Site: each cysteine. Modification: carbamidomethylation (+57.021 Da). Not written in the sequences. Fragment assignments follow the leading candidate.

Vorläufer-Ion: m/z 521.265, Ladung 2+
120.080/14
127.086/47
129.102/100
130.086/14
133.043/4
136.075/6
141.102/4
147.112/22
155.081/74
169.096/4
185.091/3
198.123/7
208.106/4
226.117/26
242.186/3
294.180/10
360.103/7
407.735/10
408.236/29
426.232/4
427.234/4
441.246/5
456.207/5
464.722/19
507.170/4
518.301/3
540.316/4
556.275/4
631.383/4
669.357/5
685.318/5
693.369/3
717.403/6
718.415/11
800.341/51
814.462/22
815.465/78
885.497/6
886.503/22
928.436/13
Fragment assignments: y1 +K = 147.112; y2 +F = 294.180; y3 +F = 441.246; y4 +D = 556.275; y5 +E = 685.318; y6 +D = 800.341; y7 +K = 928.436; y7²⁺ = 464.722; b2 +LK = 242.186; y1-H2O = 129.102; y1-NH3 = 130.086; y7-NH3²⁺ = 456.207; DED internal = 360.103; DEDF internal = 507.170; immonium F = 120.080
Top candidate: LKDEDFFK
P(correct): 99%
Monoisotopic mass: 1040.5179 Da
Bonds covered: 7 of 7
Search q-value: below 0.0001
Protein's organism: Caenorhabditis elegans
Neutral mass: 1040.515 Da
Stretches of unproven order: none

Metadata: Taxon: Caenorhabditis elegans. Sample conditions: material: embryos; treatment: heat stress (26 °C); extract: GFP-Trap immunoprecipitation. Protein cleavage by trypsin. The peptide ions were fragmented by HCD; the mass spectrometer was Orbitrap Exploris 480.